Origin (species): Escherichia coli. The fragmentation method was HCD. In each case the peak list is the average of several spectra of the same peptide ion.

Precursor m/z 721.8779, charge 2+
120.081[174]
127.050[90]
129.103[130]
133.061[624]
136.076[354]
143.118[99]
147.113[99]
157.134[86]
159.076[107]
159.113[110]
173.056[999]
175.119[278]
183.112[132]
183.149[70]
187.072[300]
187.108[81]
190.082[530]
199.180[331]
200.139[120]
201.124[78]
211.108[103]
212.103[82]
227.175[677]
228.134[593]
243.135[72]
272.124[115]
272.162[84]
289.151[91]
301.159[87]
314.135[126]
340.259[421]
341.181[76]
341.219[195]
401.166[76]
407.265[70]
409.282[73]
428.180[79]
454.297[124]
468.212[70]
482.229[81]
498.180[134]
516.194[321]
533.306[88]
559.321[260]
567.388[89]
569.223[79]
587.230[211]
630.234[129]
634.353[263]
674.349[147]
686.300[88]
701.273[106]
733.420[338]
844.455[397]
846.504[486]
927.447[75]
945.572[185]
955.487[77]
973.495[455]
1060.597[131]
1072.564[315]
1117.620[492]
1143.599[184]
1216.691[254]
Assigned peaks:
* 175.119 = y(1)
* 559.321 = y(5)
* 674.349 = y(6)
* 844.455 = y(8)
* 973.495 = y(9)
* 1072.564 = y(10)
* 1143.599 = y(11)
* 187.072 = b(2)
* 159.076 = a(2)
* 272.162 = a(3)
Hits:
* DALAVEGLDAAIER: very high, 99%
PTMs: none
Calculated monoisotopic mass: 1441.7413 Da
Protein: 2-methylisocitrate lyase (prpB, P77541)
Position in protein: 160-173
Taxon: Escherichia coli
Residues whose order the peaks leave open: D1-A2, G7-L8, A10-E13